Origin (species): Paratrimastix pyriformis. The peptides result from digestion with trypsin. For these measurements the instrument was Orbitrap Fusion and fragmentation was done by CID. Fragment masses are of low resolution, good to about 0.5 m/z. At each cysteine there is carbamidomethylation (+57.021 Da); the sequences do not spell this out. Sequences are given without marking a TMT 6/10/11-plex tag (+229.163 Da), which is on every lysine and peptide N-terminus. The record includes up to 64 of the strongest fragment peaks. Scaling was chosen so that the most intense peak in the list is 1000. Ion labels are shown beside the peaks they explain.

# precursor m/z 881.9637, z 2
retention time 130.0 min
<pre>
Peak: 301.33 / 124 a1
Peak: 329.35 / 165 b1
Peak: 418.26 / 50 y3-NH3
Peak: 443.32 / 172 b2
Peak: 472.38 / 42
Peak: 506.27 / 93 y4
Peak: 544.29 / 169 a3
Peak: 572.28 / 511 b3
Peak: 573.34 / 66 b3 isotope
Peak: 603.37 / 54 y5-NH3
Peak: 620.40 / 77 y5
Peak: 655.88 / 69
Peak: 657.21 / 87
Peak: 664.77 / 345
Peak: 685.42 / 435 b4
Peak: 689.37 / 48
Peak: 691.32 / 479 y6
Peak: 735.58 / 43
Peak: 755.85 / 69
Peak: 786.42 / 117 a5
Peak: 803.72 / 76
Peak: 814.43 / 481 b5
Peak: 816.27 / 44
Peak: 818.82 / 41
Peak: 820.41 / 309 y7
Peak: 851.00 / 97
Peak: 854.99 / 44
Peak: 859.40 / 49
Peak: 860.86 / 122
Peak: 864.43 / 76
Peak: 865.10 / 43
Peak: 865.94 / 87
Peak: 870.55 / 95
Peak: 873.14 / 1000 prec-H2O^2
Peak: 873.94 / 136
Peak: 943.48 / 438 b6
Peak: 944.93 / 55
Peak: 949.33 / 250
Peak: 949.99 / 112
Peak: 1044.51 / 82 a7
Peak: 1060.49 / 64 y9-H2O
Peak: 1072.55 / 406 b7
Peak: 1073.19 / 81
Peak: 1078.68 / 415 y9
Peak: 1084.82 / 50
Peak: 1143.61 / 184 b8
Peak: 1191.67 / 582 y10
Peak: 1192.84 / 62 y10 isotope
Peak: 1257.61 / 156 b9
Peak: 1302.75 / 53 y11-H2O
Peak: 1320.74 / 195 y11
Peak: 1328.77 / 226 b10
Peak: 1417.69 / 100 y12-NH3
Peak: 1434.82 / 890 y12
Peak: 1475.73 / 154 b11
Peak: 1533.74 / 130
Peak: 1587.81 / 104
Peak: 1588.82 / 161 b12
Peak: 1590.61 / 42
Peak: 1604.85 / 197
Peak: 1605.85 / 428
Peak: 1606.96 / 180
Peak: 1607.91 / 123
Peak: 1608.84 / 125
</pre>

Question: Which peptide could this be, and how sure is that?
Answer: VNEIEEEANAFLR (near certain, 99%)

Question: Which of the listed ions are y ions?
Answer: y4, y5, y6, y7, y9, y10, y11 and y12.